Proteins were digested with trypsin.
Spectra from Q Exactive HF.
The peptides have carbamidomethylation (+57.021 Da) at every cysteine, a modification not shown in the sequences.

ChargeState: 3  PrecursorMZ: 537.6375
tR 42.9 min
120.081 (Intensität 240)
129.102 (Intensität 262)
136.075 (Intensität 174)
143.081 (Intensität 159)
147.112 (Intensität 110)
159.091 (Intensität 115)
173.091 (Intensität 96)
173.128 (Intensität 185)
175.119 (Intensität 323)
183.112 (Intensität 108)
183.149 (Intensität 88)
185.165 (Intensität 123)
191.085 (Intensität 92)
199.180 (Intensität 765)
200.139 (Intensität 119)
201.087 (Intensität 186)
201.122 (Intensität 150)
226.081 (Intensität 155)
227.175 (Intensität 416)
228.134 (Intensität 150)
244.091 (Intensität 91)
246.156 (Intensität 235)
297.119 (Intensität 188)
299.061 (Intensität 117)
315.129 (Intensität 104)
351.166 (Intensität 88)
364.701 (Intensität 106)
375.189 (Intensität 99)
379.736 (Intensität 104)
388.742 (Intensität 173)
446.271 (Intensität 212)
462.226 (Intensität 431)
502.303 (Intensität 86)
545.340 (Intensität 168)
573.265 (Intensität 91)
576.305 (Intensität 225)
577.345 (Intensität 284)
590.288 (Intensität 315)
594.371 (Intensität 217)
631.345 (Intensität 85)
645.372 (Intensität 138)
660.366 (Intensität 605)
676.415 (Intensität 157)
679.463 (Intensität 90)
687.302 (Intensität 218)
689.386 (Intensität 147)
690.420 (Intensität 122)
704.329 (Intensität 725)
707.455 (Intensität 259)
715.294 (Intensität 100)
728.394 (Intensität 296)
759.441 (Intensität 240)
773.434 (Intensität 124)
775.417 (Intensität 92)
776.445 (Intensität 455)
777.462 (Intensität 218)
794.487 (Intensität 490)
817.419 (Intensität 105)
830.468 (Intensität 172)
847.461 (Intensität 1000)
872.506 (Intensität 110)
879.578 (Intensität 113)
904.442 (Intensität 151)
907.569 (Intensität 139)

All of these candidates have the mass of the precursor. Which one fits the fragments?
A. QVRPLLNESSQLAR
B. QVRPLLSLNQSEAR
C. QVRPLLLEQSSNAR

Select B (QVRPLLSLNQSEAR).

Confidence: very high, 99%
Fragment assignments:
175.119,y1
200.139,a2
228.134,b2
246.156,y2
388.742,b7-H2O^2
462.226,y4
502.303,b9-H2O^2
573.265,y5-NH3
577.345,b5-NH3
590.288,y5
594.371,b5
679.463,a6
687.302,y6-NH3
704.329,y6
707.455,b6
777.462,b7-NH3
794.487,b7
817.419,y7
879.578,a8
904.442,y8
907.569,b8